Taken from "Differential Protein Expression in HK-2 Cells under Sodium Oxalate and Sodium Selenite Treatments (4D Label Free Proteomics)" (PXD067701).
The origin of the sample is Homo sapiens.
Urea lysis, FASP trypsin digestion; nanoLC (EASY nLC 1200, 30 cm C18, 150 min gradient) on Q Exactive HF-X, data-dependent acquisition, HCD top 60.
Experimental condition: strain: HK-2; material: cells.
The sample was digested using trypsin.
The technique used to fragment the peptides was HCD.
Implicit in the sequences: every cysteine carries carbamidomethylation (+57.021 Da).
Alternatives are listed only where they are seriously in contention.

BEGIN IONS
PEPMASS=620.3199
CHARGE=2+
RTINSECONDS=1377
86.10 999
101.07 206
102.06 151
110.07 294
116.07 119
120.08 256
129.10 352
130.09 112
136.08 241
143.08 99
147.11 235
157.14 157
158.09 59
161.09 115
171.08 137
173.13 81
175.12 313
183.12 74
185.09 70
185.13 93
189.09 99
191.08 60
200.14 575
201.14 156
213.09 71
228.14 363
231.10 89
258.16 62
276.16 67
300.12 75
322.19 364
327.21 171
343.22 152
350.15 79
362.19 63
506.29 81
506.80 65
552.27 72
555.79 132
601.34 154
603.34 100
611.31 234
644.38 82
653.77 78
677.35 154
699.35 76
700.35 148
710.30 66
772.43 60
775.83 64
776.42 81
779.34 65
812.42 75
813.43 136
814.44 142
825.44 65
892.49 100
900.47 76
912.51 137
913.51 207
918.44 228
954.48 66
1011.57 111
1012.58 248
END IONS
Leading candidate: EREQFVEFR
Est. probability: 55%
Neutral mass: 1238.625 Da
Fragment annotation:
- 101.07: immonium Q
- 102.06: a1
- 120.08: immonium F
- 158.09: y1-NH3
- 175.12: y1
- 258.16: a2
- 322.19: y2
- 555.79: y8^2
- 611.31: p-H2O^2
- 825.44: y6
- 918.44: b7
- 954.48: y7